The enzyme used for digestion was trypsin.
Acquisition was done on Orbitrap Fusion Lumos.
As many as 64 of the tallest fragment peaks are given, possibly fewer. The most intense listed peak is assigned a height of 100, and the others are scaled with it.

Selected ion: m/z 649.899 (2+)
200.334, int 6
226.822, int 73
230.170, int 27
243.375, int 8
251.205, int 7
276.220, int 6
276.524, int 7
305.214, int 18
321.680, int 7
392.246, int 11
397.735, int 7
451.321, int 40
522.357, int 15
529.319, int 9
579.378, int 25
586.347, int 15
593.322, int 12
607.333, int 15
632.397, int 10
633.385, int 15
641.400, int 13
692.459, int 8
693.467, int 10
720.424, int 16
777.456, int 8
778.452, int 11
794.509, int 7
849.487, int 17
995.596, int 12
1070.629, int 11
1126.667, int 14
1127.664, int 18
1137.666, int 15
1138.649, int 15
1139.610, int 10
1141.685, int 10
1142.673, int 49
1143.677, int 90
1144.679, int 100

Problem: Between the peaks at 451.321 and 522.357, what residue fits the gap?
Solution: A gap of 71.036 fits alanine (A), residue mass 71.037.

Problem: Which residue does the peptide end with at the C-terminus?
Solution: It is lysine (K).

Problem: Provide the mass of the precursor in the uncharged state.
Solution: The neutral mass is 1297.783 Da, from (m/z − 1.00728) × 2.

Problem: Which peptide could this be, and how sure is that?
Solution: {"[TMTpro]-SNTLGAK[TMTpro]": "95%"}

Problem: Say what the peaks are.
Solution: {"451.321": "y1", "522.357": "y2", "579.378": "y3", "692.459": "y4", "392.246": "b1", "607.333": "b3", "720.424": "b4", "777.456": "b5", "305.214": "intact tag"}